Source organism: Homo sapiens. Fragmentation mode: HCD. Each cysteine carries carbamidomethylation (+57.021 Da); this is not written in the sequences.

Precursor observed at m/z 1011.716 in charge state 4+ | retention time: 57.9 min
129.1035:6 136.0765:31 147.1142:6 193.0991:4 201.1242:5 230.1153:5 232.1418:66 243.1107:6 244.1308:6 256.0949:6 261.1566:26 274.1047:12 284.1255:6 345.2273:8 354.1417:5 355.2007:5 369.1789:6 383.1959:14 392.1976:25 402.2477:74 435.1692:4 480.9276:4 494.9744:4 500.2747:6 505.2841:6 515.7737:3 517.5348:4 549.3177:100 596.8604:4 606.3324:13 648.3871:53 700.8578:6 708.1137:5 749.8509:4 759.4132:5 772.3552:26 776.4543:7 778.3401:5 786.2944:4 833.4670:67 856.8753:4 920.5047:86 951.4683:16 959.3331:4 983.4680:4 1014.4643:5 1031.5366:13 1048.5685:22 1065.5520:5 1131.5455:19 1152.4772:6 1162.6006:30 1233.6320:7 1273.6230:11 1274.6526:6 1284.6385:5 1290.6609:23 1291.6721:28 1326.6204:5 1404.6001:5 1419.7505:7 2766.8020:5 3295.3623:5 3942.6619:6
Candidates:
  IYDTKLGTDKCDNSSM[Oxidation]SLQMGYTQGANQSGQVFGLGR | 0.45
  IYDTKLGTDKCDNSSMSLQM[Oxidation]GYTQGANQSGQVFGLGR | 0.45
The doubt is over which residue is modified.
Source protein: Calponin-2 (CNN2, Q99439) | Position in protein: 230-266 | Species: Homo sapiens
Annotation (first sequence): [(232.14, "y2 +GR"), (345.23, "y3 +L"), (402.25, "y4 +G"), (549.32, "y5 +F"), (648.39, "y6 +V"), (776.45, "y7 +Q"), (833.47, "y8 +G"), (920.50, "y9 +S"), (1048.57, "y10 +Q"), (1162.60, "y11 +N"), (1233.63, "y12 +A"), (1290.66, "y13 +G"), (759.41, "y7-17"), (1031.54, "y10-17"), (515.77, "y10-18^2+"), (1273.62, "y13-17"), (700.86, "y14-18^2+"), (1014.46, "b18-18^2+"), (201.12, "internal-SL"), (230.12, "internal-TQ"), (243.11, "internal-NQ"), (244.13, "internal-DK"), (256.09, "internal-GTD-18"), (274.10, "internal-GTD"), (136.08, "Y immonium"), (1291.67, "y13 isotope")]